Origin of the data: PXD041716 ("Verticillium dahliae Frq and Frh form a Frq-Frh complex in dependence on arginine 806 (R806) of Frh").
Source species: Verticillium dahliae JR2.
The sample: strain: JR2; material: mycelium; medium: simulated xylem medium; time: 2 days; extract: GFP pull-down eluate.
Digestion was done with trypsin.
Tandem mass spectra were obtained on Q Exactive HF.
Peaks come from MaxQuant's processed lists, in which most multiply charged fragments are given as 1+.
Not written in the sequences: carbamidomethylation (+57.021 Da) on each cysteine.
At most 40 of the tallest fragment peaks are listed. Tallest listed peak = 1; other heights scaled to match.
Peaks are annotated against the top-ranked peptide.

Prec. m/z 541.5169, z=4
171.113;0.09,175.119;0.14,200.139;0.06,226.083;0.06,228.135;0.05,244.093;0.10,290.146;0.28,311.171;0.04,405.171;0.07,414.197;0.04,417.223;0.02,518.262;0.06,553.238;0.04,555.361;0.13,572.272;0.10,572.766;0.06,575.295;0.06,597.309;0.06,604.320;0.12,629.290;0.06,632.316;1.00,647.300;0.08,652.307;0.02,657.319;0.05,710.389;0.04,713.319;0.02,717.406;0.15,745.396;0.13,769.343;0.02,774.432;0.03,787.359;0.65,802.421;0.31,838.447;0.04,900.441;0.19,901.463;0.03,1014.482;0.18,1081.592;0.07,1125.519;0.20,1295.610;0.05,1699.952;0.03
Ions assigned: nothing assigned
Proposed sequence: not identified
Observed mass: 2162.038 Da